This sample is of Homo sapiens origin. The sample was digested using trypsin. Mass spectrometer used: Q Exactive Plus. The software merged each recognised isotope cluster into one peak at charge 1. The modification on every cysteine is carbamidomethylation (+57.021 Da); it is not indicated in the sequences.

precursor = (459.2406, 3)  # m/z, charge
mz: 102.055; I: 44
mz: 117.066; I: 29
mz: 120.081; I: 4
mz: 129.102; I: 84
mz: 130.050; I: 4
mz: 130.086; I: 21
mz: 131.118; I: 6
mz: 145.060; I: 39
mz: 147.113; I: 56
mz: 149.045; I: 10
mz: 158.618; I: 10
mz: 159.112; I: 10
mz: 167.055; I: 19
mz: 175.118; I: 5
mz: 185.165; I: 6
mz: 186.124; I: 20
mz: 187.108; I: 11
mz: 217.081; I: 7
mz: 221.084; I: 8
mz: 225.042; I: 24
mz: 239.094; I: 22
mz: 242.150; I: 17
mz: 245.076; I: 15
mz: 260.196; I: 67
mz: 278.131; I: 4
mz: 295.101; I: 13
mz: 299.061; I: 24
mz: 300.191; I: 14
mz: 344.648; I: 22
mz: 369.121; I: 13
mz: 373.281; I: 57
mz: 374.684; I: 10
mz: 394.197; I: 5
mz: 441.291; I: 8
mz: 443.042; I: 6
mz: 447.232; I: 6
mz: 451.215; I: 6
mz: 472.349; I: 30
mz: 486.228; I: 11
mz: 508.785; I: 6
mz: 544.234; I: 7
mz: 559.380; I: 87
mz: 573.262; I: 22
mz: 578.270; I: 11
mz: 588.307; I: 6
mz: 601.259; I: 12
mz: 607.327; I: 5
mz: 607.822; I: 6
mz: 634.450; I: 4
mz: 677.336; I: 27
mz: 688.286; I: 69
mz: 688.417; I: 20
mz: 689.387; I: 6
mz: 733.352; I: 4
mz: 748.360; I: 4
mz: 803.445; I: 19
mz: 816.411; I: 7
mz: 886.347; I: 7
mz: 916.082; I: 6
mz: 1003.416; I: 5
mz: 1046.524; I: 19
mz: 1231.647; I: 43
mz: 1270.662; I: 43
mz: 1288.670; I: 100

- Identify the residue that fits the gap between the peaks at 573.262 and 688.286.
  The distance between the peaks is 115.024, which fits the residue mass of aspartate (D), 115.027.

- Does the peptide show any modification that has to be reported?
  No, nothing to report.

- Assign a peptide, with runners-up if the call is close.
  #1 SGGKGGEDESVILK: almost certain, 99%

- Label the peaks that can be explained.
  imm(E) 102.055; a2 117.066; y1-H2O 129.102; y1-NH3 130.086; b2 145.060; y1 147.113; int. SV-CO 159.112; int. GK 186.124; int. SV 187.108; int. ES 217.081; int. ED 245.076; y2 260.196; b7-H2O++ 278.131; int. SVI 300.191; b8++ 344.648; y3 373.281; y4 472.349; y5 559.380; b7 573.262; y12-H2O++ 607.327; y12-NH3++ 607.822; b8 688.286; y6 688.417; y7 803.445; b10-H2O 886.347; y10 1046.524; y12 1231.647; y13-H2O 1270.662; y13 1288.670

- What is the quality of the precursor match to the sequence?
  Computed m/z 459.2403, giving +0.7 ppm error.